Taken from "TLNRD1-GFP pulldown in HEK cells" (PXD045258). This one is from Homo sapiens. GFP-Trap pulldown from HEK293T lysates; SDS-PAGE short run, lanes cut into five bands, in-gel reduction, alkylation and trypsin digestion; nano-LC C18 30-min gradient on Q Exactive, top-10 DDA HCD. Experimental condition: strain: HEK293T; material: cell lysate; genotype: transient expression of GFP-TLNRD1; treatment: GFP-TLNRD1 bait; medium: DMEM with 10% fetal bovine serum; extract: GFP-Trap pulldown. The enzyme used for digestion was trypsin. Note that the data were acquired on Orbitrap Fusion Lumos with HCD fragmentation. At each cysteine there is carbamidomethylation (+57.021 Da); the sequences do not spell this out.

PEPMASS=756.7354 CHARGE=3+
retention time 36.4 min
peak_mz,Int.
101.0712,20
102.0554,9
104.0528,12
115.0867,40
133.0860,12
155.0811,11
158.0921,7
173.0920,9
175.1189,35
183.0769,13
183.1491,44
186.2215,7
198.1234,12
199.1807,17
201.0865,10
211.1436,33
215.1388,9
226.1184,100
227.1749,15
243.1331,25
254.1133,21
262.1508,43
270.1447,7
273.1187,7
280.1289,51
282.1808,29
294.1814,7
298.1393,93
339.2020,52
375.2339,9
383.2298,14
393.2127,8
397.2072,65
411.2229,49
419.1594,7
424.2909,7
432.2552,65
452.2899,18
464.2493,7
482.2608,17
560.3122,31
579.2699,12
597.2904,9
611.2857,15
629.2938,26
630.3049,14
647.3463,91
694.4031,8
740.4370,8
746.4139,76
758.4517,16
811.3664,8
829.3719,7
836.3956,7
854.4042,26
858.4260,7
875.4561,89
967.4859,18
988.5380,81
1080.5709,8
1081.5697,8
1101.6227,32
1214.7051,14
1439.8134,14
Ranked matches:
1. [Formyl]-ATPLADMTPQLLLEVSQGLSR: high, 85%
2. other: very low, 15%
Chemical formula: C98H166N26O33S; Theoretical neutral mass: 2267.1831 Da; Error: +0.5 ppm; Cleavages seen: 17 of 20; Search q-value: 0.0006; Protein: Talin rod domain-containing protein 1 (TLNRD1, Q9H1K6); Residues: 169-189; Species: Homo sapiens; Residues the ladder does not order: A1-T2, M7-T8, P9-Q10
Assignments: 175.1189 y1; 262.1508 y2; 375.2339 y3; 432.2552 y4; 560.3122 y5; 647.3463 y6; 746.4139 y7; 875.4561 y8; 988.5380 y9; 1101.6227 y10; 1214.7051 y11; 1439.8134 y13; 201.0865 b2; 298.1393 b3; 411.2229 b4; 482.2608 b5; 597.2904 b6; 829.3719 b8; 158.0921 y1-NH3; 858.4260 y8-NH3; 183.0769 b2-H2O; 280.1289 b3-H2O; 393.2127 b4-H2O; 464.2493 b5-H2O; 579.2699 b6-H2O; 811.3664 b8-H2O; 173.0920 a2; 270.1447 a3; 383.2298 a4; 183.1491 internal PL-CO; 198.1234 internal PQ-CO; 199.1807 internal LL-CO; 211.1436 internal PL; 215.1388 internal LE-CO; 226.1184 internal PQ; 227.1749 internal LL; 243.1331 internal LE; 273.1187 internal SQG; 282.1808 internal PLA; 339.2020 internal PQL; 397.2072 internal PLAD; 419.1594 internal ADMT; 629.2938 internal PLADMT; 101.0712 Q immonium; 102.0554 E immonium; 104.0528 M immonium